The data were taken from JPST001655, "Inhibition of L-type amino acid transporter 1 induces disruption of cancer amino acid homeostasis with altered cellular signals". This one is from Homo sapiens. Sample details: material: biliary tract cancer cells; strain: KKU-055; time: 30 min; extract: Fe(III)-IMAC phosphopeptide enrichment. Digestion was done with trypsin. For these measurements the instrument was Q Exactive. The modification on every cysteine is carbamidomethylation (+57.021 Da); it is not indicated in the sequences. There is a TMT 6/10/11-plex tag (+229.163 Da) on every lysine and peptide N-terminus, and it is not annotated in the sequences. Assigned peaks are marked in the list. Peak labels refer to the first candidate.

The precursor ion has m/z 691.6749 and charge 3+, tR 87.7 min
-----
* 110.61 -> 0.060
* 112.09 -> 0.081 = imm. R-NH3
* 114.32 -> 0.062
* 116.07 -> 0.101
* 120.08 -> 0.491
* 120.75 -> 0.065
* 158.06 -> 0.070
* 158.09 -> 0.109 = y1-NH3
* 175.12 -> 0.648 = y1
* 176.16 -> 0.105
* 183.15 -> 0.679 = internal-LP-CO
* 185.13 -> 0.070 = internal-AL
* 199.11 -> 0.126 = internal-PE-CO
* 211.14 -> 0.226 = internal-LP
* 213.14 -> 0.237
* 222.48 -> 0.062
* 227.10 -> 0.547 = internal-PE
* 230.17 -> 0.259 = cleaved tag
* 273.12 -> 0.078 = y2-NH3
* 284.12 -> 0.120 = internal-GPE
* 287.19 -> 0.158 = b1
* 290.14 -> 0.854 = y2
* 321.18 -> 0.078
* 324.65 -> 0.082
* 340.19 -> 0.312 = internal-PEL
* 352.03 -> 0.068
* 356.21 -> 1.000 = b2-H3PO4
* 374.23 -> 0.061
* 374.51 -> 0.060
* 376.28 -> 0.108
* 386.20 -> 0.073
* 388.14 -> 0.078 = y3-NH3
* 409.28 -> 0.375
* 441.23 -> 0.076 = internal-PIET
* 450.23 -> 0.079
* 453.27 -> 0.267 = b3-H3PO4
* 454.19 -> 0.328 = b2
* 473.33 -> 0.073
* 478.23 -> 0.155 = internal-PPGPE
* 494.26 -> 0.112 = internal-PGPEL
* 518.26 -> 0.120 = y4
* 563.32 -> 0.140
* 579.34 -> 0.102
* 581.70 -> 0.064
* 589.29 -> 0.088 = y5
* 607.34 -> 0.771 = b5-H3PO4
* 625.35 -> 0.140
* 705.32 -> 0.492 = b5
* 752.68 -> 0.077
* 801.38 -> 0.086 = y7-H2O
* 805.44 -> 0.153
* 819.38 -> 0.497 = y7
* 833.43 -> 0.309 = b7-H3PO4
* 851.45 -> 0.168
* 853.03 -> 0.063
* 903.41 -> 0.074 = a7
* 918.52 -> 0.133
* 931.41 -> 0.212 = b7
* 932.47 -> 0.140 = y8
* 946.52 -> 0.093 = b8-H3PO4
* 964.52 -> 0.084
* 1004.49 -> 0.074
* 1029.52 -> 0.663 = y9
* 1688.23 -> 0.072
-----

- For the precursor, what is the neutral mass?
  2072.003 Da, i.e. (m/z − 1.00728) × 3.

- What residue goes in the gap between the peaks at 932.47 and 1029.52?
  Gap of 97.05 observed, consistent with residue mass 97.05 for proline (P).

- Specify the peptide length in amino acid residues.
  17 residues.

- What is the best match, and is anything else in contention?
  GS[Phospho]PPGPELPIETALDDR (prob. 0.99)

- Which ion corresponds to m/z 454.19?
  The identity of the m/z 454.19 peak is b2: the first 2 residues (GS), charge 1+.